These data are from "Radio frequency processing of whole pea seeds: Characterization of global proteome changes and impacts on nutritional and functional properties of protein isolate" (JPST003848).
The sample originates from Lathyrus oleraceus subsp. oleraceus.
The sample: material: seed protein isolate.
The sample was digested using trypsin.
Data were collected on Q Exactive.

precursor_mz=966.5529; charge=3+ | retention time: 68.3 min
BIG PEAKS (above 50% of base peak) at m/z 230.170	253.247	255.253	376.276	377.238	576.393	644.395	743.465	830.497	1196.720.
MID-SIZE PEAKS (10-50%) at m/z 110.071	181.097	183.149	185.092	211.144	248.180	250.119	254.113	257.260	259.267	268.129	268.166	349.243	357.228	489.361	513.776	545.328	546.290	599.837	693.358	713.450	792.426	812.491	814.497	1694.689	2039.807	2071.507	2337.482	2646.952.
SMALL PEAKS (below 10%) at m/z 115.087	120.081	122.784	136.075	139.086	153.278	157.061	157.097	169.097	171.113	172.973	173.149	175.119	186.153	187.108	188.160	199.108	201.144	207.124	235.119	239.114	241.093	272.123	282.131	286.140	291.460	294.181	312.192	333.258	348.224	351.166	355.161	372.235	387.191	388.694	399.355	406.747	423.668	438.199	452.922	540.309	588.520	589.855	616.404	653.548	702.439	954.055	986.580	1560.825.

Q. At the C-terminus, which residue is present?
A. Lysine, K.

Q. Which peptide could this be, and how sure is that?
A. (tmt)-FPAVVSPSTTSSPTLPLTATHSIK(tmt), very strong, 99%

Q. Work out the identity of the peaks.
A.
376.276	y1
489.361	y2
576.393	y3
713.450	y4
357.228	y4(2+)
814.497	y5
986.580	y7
1196.720	y9
377.238	b1
545.328	b3
644.395	b4
743.465	b5
830.497	b6
348.224	y4-18(2+)
589.855	y9-18(2+)
812.491	b6-18
349.243	a1
616.404	a4
157.097	SP-28 internal
169.097	PA internal
171.113	AV internal
181.097	PT-18 internal
183.149	LP-28 internal
185.092	SP internal
187.108	VS internal
199.108	PT internal
211.144	LP internal
239.114	TH internal
254.113	SPS-18 internal
268.129	PST-18 internal
268.166	PAV internal
272.123	SPS internal
286.140	PST internal
294.181	PTL-18 internal
312.192	PTL internal
110.071	imm(H)
120.081	imm(F)
230.170	tag ion